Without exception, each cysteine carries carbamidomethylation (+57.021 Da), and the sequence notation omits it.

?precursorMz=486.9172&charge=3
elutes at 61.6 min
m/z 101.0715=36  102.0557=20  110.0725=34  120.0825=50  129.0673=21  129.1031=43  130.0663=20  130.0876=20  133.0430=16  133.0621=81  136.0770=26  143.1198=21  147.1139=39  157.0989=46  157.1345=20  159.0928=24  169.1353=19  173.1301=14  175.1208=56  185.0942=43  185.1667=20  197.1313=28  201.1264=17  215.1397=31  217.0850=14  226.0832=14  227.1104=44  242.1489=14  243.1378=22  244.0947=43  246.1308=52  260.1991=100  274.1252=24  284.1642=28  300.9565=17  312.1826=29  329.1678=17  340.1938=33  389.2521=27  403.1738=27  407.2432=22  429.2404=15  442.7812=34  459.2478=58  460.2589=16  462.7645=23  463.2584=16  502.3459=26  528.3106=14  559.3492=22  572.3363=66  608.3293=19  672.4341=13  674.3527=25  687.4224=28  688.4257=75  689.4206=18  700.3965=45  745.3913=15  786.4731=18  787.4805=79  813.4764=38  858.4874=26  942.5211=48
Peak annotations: 175.1208 (y(1)+); 312.1826 (y(2)+); 459.2478 (y(3)+); 572.3363 (y(4)+); 700.3965 (y(5)+); 813.4764 (y(6)+); 407.2432 (y(6)++); 942.5211 (y(7)+); 528.3106 (y(8)++); 608.3293 (y(9)++); 244.0947 (b(2)+); 462.7645 (y(7)-H2O++); 463.2584 (y(7)-NH3++); 226.0832 (b(2)-H2O+); 101.0715 (Imm-Q); 102.0557 (Imm-E); 110.0725 (Imm-H); 120.0825 (Imm-F); 133.0430 (Imm-C(cam))
Interpretation: DQCLELQLFHR
Assignment confidence: 99%
Competing matches: none
Precursor error: +14.5 ppm
Share of listed intensity explained: 32%
Backbone bonds with an ion: 9 of 10
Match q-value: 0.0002
Protein match: Spectrin alpha chain, non-erythrocytic 1 (SPTAN1, Q13813)
Species: Homo sapiens

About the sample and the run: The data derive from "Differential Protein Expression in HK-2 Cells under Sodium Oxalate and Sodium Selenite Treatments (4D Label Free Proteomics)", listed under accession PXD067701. Derived from Homo sapiens. Sample conditions: strain: HK-2; material: cells. The sample was digested using trypsin. Data were collected with HCD fragmentation on Q Exactive.